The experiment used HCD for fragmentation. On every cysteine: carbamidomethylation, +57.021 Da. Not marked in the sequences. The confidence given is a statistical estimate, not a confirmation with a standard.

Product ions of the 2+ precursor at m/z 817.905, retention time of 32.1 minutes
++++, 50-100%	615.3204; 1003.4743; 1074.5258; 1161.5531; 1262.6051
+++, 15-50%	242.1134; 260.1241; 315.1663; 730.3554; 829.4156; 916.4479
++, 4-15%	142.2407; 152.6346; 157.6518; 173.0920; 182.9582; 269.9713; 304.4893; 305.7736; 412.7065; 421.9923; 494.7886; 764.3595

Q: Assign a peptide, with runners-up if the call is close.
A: {"TASLTSASSVDGSRPQA": "99%"}

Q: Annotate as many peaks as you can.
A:
- 173.0920: b2+
- 242.1134: b3-H2O+
- 260.1241: b3+
- 315.1663: y3+
- 615.3204: y6+
- 829.4156: y8+
- 916.4479: y9+
- 1003.4743: y10+
- 1074.5258: y11+
- 1161.5531: y12+
- 1262.6051: y13+

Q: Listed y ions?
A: y3, y6, y8, y9, y10, y11, y12 and y13.

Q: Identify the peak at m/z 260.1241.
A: m/z: 260.1241 | Ion: b3+ | Description: the first 3 residues (TAS), charge 1+

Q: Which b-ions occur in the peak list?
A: b2 and b3.

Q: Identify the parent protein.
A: Protein NDRG4 (NDRG4, Q9ULP0), residues 315 to 331.